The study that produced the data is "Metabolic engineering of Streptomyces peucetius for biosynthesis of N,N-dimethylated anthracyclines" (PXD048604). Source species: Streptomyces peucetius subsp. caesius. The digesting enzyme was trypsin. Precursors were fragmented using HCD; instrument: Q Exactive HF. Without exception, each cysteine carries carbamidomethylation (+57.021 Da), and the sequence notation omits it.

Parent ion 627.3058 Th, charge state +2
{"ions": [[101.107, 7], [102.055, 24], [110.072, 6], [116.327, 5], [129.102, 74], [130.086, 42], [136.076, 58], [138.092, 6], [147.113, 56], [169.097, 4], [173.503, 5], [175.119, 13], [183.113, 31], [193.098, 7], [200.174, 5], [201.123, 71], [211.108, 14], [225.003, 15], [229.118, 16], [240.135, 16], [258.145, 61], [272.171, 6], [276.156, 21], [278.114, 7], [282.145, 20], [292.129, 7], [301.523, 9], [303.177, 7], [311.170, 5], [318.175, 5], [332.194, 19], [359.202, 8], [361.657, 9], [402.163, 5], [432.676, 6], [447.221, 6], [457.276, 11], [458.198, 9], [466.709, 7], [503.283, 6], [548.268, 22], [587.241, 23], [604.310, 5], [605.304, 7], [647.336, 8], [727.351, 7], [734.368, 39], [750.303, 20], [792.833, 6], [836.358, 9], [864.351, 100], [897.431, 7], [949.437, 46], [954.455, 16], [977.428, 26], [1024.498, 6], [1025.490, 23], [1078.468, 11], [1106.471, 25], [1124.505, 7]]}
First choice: EVAGYSVTDGQK
Confidence in the match: very high
Runners-up: none
Elemental formula: C53H84N14O21
Backbone bonds with an ion: 9 of 11
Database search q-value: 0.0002
Neutral mass: 1252.597 Da
Order not fixed by the main ion series: E1-V2, G10-Q11
Ions assigned: 129.102 y1-H2O | 201.123 a2 | 258.145 y2-NH3 | 136.076 Y immonium | 147.113 y1 | 130.086 y1-NH3 | 734.368 y7 | 102.055 a1 | 1025.490 y10 | 548.268 y5 | 282.145 b3-H2O | 332.194 y3 | 229.118 b2 | 954.455 y9 | 211.108 b2-H2O | 647.336 y6 | 897.431 y8 | 101.107 K immonium | 292.129 internal AGY | 447.221 y4 | 402.163 internal TDGQ